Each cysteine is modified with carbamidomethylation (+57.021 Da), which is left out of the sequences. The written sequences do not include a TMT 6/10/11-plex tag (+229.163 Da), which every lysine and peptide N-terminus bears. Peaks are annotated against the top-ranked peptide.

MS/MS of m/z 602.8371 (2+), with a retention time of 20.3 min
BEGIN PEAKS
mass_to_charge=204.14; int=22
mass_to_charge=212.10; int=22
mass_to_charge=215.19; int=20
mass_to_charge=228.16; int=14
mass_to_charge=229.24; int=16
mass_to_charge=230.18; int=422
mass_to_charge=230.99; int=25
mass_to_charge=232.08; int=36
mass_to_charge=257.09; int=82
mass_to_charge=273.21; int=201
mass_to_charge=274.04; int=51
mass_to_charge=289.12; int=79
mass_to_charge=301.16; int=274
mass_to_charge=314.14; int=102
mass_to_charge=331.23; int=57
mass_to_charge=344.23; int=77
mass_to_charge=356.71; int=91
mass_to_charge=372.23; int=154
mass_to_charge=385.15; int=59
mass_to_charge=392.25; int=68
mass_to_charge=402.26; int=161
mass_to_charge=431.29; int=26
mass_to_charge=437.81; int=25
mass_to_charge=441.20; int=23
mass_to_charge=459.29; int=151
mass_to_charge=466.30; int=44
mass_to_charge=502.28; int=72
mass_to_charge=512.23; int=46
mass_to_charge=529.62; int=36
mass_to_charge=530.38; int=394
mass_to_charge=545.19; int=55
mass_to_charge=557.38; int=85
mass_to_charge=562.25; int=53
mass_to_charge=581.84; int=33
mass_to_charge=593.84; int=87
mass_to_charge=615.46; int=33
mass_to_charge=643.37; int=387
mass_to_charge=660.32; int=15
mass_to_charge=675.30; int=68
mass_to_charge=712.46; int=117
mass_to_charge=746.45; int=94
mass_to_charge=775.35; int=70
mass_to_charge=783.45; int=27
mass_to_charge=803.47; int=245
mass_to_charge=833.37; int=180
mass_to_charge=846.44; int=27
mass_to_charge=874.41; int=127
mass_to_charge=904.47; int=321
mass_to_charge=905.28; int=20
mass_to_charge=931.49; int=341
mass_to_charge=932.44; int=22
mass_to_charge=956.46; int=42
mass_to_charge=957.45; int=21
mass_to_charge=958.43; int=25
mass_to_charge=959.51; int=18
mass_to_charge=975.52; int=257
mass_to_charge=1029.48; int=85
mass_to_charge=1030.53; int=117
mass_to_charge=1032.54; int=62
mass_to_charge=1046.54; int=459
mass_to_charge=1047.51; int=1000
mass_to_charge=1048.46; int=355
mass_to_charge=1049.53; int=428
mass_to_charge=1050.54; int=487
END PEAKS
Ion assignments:
y3 +GVR 331.23
y4 +A 402.26
y5 +C 562.25
y6 +L 675.30
y7 +A 746.45
y8 +S 833.37
y9 +A 904.47
b1 +A 301.16
b2 +A 372.23
b3 +S 459.29
b4 +A 530.38
b5 +L 643.37
b6 +C 803.47
b7 +A 874.41
b8 +G 931.49
b9 +V 1030.53
y2-NH3 257.09
y3-NH3 314.14
y4-NH3 385.15
y5-NH3 545.19
b3-H2O 441.20
b4-H2O 512.23
a1 273.21
a2 344.23
a3 431.29
a4 502.28
a5 615.46
a7 846.44
parent-H2O++ 593.84
y9 M+1 905.28
b8 M+1 932.44
Likeliest peptide: AASALCAGVR (0.99)
Mods: only the fixed ones
Calculated mass: 1203.6597 Da
Precursor error: -0.0 ppm
Intensity explained: 47%
Bonds covered: 9 of 9
Order not fixed by the main ion series: none

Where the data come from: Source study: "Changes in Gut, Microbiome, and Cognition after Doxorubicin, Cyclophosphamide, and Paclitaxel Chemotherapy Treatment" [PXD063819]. Source species: Mus musculus. The proteins were cleaved with trypsin. Source instrument: Orbitrap Eclipse. Fragment masses are of low resolution, good to about 0.5 m/z.